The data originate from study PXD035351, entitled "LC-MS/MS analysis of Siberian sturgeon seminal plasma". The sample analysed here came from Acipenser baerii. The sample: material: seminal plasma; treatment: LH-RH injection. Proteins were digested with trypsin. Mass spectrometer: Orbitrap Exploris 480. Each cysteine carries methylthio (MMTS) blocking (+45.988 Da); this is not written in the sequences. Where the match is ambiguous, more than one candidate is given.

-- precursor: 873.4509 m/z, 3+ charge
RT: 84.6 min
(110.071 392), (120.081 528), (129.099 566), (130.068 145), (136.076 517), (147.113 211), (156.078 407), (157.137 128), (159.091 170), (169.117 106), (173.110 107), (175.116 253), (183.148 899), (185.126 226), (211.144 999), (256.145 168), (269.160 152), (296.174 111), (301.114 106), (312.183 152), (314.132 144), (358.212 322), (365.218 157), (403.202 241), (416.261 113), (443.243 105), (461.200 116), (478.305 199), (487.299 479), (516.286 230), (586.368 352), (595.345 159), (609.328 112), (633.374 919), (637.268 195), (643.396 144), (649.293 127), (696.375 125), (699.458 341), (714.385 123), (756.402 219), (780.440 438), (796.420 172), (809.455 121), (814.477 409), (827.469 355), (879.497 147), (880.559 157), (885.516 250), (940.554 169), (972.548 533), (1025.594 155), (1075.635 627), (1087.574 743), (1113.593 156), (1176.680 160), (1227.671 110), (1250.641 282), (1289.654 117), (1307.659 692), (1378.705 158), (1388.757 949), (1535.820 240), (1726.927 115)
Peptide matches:
  ALAM(+15.99)LPTIIADNAGYDSADLVAQLR | 99%
Mods: oxidation on M4
Formula: C114H188N30O38S
Calculated mass: 2617.3422 Da
Precursor error: -4.3 ppm
Bonds covered: 17 of 24
Measured neutral mass: 2617.331 Da
Fragment assignments: 416.261 (y3 +QLR); 487.299 (y4 +A); 586.368 (y5 +V); 699.458 (y6 +L); 814.477 (y7 +D); 885.516 (y8 +A); 972.548 (y9 +S); 1087.574 (y10 +D); 1250.641 (y11 +Y); 1307.659 (y12 +G); 1378.705 (y13 +A); 185.126 (b2 +AL); 403.202 (b4 +AM(+15.99)); 516.286 (b5 +L); 714.385 (b7 +PT); 827.469 (b8 +I); 940.554 (b9 +I); 1289.654 (y12-H2O); 696.375 (b7-H2O); 809.455 (b8-H2O); 301.114 (int ADN); 136.076 (Y immonium)